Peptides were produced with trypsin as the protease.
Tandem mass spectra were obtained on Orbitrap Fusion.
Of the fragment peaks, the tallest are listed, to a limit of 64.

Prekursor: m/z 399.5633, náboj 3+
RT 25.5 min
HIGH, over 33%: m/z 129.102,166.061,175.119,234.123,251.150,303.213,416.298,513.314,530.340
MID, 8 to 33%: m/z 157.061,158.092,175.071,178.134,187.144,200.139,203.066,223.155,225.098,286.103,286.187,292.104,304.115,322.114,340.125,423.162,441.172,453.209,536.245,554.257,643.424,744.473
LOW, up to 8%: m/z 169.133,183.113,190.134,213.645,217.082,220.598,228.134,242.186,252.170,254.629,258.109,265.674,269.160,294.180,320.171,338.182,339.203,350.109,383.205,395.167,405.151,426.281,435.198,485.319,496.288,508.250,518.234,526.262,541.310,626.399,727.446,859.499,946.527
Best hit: LHSDTINLKR
Probability correct: 99%
Other candidates: nothing close
Modifications: none
Chemical formula: C51H89N17O16
Mass error: +0.6 ppm
Cleavages seen: 8 of 9
Neutral mass: 1195.668 Da
Order taken from the database: L1-H2
Ion assignments: [(175.119, "y1"), (303.213, "y2"), (416.298, "y3"), (530.340, "y4"), (265.674, "y4++"), (643.424, "y5"), (744.473, "y6"), (859.499, "y7"), (946.527, "y8"), (251.150, "b2"), (338.182, "b3"), (453.209, "b4"), (554.257, "b5"), (158.092, "y1-NH3"), (286.187, "y2-NH3"), (200.139, "y3-NH3++"), (513.314, "y4-NH3"), (626.399, "y5-NH3"), (727.446, "y6-NH3"), (320.171, "b3-H2O"), (435.198, "b4-H2O"), (536.245, "b5-H2O"), (223.155, "a2"), (526.262, "a5"), (175.071, "SD-CO internal"), (203.066, "SD internal"), (217.082, "DT internal"), (225.098, "HS internal"), (228.134, "IN internal"), (242.186, "LK internal"), (286.103, "SDT-H2O internal"), (304.115, "SDT internal"), (322.114, "HSD-H2O internal"), (340.125, "HSD internal"), (441.172, "HSDT internal")]